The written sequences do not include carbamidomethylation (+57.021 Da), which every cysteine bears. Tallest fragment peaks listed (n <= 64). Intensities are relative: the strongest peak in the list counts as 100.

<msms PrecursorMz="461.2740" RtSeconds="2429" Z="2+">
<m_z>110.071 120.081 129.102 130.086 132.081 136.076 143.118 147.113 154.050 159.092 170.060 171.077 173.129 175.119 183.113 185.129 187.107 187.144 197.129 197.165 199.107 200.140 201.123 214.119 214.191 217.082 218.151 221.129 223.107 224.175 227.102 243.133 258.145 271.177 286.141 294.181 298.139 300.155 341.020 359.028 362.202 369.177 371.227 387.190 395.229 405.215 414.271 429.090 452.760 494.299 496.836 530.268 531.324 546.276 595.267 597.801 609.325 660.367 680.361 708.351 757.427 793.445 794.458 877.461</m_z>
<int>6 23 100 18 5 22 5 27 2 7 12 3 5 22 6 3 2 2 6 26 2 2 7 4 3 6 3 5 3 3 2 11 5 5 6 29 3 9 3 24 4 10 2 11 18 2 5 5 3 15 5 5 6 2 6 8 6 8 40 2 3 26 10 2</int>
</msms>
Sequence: KIADVTFK - confident
Formula: C43H72N10O12 | Monoisotopic mass: 920.5331 Da | Measured neutral mass: 920.533 Da | Order not fixed by the main ion series: none
Annotation:
- 147.113: y1
- 294.181: y2
- 395.229: y3
- 494.299: y4
- 609.325: y5
- 680.361: y6
- 793.445: y7
- 129.102: y1-H2O
- 130.086: y1-NH3
- 224.175: b2-H2O
- 757.427: b7-H2O
- 214.191: a2
- 452.760: prec-NH3++
- 286.141: internal-ADV
- 300.155: internal-IAD
- 387.190: internal-ADVT
- 120.081: F immonium

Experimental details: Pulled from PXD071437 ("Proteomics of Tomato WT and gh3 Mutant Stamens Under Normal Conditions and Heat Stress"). The sample under study is from Solanum lycopersicum. Experimental condition: strain: Micro-Tom; material: stamens from 10 mm floral buds. The proteins underwent trypsin digestion. The data come from Q Exactive.